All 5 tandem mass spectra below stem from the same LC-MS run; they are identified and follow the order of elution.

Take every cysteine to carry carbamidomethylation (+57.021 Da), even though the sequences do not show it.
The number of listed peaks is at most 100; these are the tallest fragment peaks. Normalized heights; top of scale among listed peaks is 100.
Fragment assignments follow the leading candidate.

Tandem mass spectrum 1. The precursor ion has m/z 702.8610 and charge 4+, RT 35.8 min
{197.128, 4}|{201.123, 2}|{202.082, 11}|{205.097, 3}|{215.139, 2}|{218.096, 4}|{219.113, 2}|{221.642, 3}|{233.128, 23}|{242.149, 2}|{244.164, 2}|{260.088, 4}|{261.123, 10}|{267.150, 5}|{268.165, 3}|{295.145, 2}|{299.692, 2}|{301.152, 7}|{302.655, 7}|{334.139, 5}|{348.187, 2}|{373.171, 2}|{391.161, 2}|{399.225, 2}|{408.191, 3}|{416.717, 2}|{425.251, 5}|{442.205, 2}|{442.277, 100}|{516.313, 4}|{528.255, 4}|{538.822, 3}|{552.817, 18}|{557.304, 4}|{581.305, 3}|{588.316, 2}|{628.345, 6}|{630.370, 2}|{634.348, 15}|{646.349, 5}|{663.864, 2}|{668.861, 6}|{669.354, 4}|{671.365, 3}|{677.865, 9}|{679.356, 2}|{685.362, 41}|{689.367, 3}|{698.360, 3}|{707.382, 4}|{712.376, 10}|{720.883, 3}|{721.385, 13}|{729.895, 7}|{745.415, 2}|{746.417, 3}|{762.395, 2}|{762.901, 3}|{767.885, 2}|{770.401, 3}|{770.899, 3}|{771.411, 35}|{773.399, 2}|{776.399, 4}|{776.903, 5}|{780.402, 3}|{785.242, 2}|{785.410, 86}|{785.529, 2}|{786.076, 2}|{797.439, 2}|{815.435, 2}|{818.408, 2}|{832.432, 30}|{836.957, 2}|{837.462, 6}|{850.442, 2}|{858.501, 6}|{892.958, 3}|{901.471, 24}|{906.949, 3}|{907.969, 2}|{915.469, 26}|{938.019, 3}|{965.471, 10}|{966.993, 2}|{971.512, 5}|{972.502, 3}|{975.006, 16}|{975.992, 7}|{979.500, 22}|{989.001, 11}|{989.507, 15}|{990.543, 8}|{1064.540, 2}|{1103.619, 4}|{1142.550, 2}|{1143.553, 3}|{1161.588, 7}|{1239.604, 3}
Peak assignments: 442.277 is y4, 221.642 is y4(2+), 557.304 is y5 +D, 628.345 is y6 +A, 685.362 is y7 +G, 832.432 is y8 +F, 416.717 is y8(2+), 979.500 is y9 +F, 528.255 is b4, 797.439 is b6 +LR, 399.225 is b6(2+), 552.817 is b9(2+) +PPI, 634.348 is b10(2+) +Y, 677.865 is b11(2+) +S, 721.385 is b12(2+) +S, 785.410 is b13(2+) +Q, 915.469 is b15(2+) +PY, 989.001 is b16(2+) +F, 425.251 is y4-NH3, 668.861 is b11-H2O(2+), 669.354 is b11-NH3(2+), 712.376 is b12-H2O(2+), 776.399 is b13-H2O(2+), 776.903 is b13-NH3(2+), 906.949 is b15-NH3(2+), 698.360 is precursor-H2O(4+), 205.097 is int. FG, 233.128 is int. PY-CO, 261.123 is int. PY, 267.150 is int. FF-CO, 268.165 is int. PAV, 295.145 is int. FF, 391.161 is int. FGAD, 408.191 is int. PYF, 989.507 is b16(2+) isotope
Leading candidate: RQNELRPPIYSSQPYFFGADPAVR (confidence 99%)
Monoisotopic mass: 2807.4143 Da | Error: +0.2 ppm | Bond coverage: 13 of 23 | Species: Echinococcus multilocularis | Residues whose order the peaks leave open: R1-E4, L5-R6, P7-I9, P14-Y15, P21-R24
Likely interfering peptide: NMPVFETPTGWK/2 at m/z 703.84, with 588.316 is y5, 689.367 is y6, 818.408 is y7, 965.471 is y8, 1064.540 is y9, 1161.588 is y10

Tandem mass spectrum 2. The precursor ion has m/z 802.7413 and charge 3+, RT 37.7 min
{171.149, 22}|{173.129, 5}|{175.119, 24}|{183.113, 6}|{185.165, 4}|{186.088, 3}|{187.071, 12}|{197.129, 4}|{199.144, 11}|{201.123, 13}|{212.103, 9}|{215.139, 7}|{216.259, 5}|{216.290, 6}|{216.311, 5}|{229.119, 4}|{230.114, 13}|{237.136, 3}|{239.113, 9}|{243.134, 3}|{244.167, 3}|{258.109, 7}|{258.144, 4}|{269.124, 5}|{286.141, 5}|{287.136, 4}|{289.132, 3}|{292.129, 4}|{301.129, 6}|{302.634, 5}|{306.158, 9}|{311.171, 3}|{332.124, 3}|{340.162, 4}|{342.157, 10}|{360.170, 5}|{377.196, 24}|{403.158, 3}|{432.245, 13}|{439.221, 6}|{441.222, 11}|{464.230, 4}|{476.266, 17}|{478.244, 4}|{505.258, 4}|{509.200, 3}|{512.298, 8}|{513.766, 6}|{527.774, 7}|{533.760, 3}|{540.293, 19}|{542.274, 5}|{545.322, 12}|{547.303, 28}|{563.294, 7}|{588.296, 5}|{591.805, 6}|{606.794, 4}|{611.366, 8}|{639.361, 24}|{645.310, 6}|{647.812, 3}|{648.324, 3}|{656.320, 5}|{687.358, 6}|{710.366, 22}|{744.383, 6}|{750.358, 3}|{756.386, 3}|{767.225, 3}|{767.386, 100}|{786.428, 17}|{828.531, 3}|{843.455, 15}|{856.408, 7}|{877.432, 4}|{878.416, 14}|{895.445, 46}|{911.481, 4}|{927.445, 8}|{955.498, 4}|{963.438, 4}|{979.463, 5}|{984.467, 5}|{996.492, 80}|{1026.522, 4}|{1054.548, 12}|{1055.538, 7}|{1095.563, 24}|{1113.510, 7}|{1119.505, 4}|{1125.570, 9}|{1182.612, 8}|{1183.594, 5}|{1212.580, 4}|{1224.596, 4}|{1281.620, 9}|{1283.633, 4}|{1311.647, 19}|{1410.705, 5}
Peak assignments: 175.119 is y1 +R, 306.158 is y2 +M, 377.196 is y3 +A, 476.266 is y4 +V, 547.303 is y5 +A, 710.366 is y6 +Y, 767.386 is y7 +G, 895.445 is y8 +Q, 996.492 is y9 +T, 1095.563 is y10 +V, 1224.596 is y11 +E, 1281.620 is y12 +G, 199.144 is b2 +VV, 540.293 is b5 +GFH, 639.361 is b6 +V, 786.428 is b7 +F, 843.455 is b8 +G, 1054.548 is b10 +PN, 527.774 is b10(2+), 1125.570 is b11 +A, 563.294 is b11(2+), 1182.612 is b12 +G, 591.805 is b12(2+), 1311.647 is b13 +E, 656.320 is b13(2+), 1410.705 is b14 +V, 756.386 is b15(2+) +T, 289.132 is y2-NH3, 360.170 is y3-NH3, 750.358 is y7-NH3, 878.416 is y8-NH3, 979.463 is y9-NH3, 647.812 is b13-NH3(2+), 171.149 is a2, 512.298 is a5, 611.366 is a6, 173.129 is int. VT-CO, 183.113 is int. VT-H2O, 186.088 is int. NA, 187.071 is int. GE, 201.123 is int. VT, 212.103 is int. PN, 229.119 is int. EV, 230.114 is int. TQ, 237.136 is int. HV, 258.109 is int. AGE, 269.124 is int. GPN, 286.141 is int. GEV, 287.136 is int. TQG, 292.129 is int. GYA, 340.162 is int. GPNA, 342.157 is int. GFH, 441.222 is int. VGFH
Leading candidate: VVGFHVFGPNAGEVTQGYAVAMR (confidence 99%)
Monoisotopic mass: 2405.1950 Da | Error: +2.9 ppm | Bond coverage: 18 of 22 | Species: Echinococcus multilocularis | Residues whose order the peaks leave open: G3-H5, P9-N10

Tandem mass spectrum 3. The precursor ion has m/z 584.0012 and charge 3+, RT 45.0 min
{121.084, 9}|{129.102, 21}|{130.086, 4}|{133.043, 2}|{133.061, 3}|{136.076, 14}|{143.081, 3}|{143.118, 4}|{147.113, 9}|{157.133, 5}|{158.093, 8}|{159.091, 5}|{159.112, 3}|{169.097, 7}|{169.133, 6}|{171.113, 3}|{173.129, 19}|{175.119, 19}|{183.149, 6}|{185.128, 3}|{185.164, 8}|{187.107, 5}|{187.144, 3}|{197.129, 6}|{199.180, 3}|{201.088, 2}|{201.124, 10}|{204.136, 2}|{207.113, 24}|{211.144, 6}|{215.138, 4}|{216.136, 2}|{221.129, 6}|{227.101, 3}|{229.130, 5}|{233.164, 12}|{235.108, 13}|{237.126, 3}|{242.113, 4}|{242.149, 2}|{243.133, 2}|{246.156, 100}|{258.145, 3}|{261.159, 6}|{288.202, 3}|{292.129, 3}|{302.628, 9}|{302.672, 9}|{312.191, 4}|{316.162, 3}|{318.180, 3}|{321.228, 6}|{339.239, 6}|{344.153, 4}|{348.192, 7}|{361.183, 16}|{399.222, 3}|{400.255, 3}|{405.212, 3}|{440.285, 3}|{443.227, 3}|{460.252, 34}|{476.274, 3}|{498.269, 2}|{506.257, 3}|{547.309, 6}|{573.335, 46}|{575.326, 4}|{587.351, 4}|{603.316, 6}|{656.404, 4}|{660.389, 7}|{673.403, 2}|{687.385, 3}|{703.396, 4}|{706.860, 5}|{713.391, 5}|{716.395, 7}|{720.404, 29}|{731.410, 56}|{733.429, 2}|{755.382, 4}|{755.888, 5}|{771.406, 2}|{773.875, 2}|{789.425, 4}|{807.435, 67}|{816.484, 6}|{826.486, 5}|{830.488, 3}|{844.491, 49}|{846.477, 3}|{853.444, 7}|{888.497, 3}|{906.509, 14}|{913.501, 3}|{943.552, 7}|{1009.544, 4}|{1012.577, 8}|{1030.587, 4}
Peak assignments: 175.119 is y1 +R, 246.156 is y2 +A, 361.183 is y3 +D, 460.252 is y4 +V, 573.335 is y5 +L, 720.404 is y6 +F, 807.435 is y7 +S, 906.509 is y8 +V, 339.239 is b3 +KPI, 440.285 is b4 +T, 731.410 is b7 +SGF, 844.491 is b8 +L, 943.552 is b9 +V, 1030.587 is b10 +S, 158.093 is y1-NH3, 229.130 is y2-NH3, 344.153 is y3-NH3, 443.227 is y4-NH3, 789.425 is y7-H2O, 888.497 is y8-H2O, 575.326 is y10-NH3(2+), 321.228 is b3-H2O, 713.391 is b7-H2O, 826.486 is b8-H2O, 1012.577 is b10-H2O, 159.112 is int. VS-CO, 169.097 is int. VS-H2O, 183.149 is int. PI-CO, 187.107 is int. VS, 187.144 is int. IT-CO, 197.129 is int. IT-H2O, 207.113 is int. SF-CO, 211.144 is int. PI, 215.138 is int. IT, 233.164 is int. FL-CO, 235.108 is int. SF, 261.159 is int. FL, 292.129 is int. SGF, 312.191 is int. PIT, 318.180 is int. GFL, 348.192 is int. SFL, 399.222 is int. PITS, 405.212 is int. SGFL, 603.316 is int. PITSGF
Leading candidate: KPITSGFLVSFLVDAR (confidence 99%)
Monoisotopic mass: 1748.9825 Da | Error: -0.4 ppm | Bond coverage: 11 of 15 | Species: Echinococcus multilocularis | Residues whose order the peaks leave open: K1-I3, S5-F7

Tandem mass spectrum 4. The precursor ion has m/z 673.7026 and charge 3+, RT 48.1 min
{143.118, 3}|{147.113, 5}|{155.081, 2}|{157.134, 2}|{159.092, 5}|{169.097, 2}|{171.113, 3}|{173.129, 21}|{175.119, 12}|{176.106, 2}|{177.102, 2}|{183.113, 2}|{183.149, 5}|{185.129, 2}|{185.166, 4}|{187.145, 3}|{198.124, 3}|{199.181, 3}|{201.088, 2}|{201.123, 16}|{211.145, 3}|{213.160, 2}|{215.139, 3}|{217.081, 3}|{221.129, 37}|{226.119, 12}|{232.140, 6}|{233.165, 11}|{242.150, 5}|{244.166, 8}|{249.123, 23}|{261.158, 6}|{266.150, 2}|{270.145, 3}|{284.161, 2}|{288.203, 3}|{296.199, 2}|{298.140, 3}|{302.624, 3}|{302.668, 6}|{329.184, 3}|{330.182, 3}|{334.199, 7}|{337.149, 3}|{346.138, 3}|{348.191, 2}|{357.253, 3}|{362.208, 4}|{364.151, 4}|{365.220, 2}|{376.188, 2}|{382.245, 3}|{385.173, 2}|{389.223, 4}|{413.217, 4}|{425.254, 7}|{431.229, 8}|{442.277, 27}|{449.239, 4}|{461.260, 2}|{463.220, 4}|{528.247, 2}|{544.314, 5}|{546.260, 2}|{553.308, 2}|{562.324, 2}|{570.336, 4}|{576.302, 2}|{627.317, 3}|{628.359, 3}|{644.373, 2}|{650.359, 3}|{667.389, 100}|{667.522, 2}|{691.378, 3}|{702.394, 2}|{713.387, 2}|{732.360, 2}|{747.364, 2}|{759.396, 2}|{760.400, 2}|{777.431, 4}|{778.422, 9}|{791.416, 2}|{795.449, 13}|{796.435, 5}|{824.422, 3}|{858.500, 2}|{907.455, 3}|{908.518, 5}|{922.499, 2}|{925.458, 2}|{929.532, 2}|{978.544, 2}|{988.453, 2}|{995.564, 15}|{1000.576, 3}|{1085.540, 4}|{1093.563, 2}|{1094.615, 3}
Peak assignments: 175.119 is y1 +R, 232.140 is y2 +G, 442.277 is y4 +PL, 570.336 is y5 +Q, 667.389 is y6 +P, 334.199 is y6(2+), 795.449 is y7 +Q, 995.564 is y9 +SI, 249.123 is b2 +TF, 362.208 is b3 +L, 449.239 is b4 +S, 562.324 is b5 +L, 824.422 is b7 +FD, 925.458 is b8 +T, 425.254 is y4-NH3, 553.308 is y5-NH3, 650.359 is y6-NH3, 778.422 is y7-NH3, 978.544 is y9-NH3, 431.229 is b4-H2O, 544.314 is b5-H2O, 691.378 is b6-H2O, 907.455 is b8-H2O, 1093.563 is b10-H2O, 221.129 is a2, 143.118 is int. LG-CO, 171.113 is int. LG, 173.129 is int. LS-CO, 183.113 is int. LS-H2O, 183.149 is int. PL-CO, 198.124 is int. QP-CO, 201.123 is int. LS, 211.145 is int. PL, 217.081 is int. DT, 226.119 is int. QP, 233.165 is int. FL-CO, 242.150 is int. IQ, 261.158 is int. FL, 329.184 is int. SIQ, 330.182 is int. FLS-H2O, 346.138 is int. FDT-H2O, 348.191 is int. FLS, 364.151 is int. FDT, 376.188 is int. LFD, 463.220 is int. SLFD
Leading candidate: TFLSLFDTVSIQPQPLGR (confidence 99%)
Monoisotopic mass: 2018.0837 Da | Error: +1.1 ppm | Bond coverage: 13 of 17 | Species: Echinococcus multilocularis | Residues whose order the peaks leave open: T1-F2, F6-D7, S10-I11, P15-L16
Likely interfering peptide: LKQEYFLVAATIQDIIR/3 at m/z 674.39, with 288.203 is y2, 644.373 is y5, 858.500 is y7, 922.499 is b7, 1000.576 is y9

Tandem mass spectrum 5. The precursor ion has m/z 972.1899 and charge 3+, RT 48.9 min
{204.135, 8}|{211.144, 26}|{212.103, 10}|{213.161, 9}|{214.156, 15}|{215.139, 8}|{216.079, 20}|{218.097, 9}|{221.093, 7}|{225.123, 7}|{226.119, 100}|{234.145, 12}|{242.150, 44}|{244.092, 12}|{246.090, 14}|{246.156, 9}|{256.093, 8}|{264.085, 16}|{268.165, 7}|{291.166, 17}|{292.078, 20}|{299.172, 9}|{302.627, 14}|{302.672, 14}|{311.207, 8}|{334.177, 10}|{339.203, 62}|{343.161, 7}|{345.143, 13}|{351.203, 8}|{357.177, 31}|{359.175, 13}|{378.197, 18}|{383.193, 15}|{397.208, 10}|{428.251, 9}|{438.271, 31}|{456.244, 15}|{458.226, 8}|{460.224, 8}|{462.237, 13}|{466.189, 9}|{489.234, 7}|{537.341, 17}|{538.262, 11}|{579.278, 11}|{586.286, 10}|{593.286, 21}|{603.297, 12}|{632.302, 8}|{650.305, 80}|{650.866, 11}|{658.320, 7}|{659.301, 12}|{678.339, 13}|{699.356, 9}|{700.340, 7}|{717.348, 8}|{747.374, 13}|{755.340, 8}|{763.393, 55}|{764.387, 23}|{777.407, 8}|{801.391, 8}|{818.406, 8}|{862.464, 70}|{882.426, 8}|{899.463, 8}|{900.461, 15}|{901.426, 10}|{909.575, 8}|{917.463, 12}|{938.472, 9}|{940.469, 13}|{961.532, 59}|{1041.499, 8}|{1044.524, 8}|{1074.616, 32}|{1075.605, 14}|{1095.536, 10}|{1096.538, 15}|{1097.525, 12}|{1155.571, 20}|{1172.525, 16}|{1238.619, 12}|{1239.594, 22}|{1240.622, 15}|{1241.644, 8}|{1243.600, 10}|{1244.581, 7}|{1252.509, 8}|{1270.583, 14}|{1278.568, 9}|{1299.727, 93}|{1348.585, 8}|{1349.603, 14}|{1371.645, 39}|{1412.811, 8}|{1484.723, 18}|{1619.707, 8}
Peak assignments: 204.135 is y2 +GK, 291.166 is y3 +S, 378.197 is y4 +S, 593.286 is y6 +SQ, 650.305 is y7 +G, 763.393 is y8 +I, 862.464 is y9 +V, 961.532 is y10 +V, 1074.616 is y11 +I, 1299.727 is y13 +PQ, 1412.811 is y14 +L, 242.150 is b2 +LQ, 357.177 is b3 +D, 456.244 is b4 +V, 717.348 is b6 +FN, 818.406 is b7 +T, 917.463 is b8 +V, 489.234 is y5-NH3, 632.302 is y7-H2O, 225.123 is b2-NH3, 586.286 is b5-NH3, 899.463 is b8-H2O, 1243.600 is b12-H2O, 1244.581 is b12-NH3, 1484.723 is b14-H2O, 214.156 is a2, 428.251 is a4, 211.144 is int. LP, 213.161 is int. IV, 226.119 is int. PQ, 244.092 is int. QD, 339.203 is int. QLP, 343.161 is int. QDV, 438.271 is int. PQIV, 462.237 is int. VFNT, 537.341 is int. PQIVV
Leading candidate: LQDVFNTVGSEALQLPQIVVIGSQSSGK (confidence 99%)
Monoisotopic mass: 2913.5448 Da | Error: +1.1 ppm | Bond coverage: 17 of 27 | Species: Echinococcus multilocularis | Residues whose order the peaks leave open: L1-Q2, F5-N6, G9-Q14, P16-Q17, S23-Q24, G27-K28

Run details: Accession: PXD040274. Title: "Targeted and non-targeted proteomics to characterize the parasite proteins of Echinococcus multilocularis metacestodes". Species sampled: Echinococcus multilocularis. Sample details: material: metacestode vesicle tissue; method: nanoLC C18, Q Exactive, data-dependent label-free. The peptides come from proteins digested with trypsin. Fragmentation type: HCD.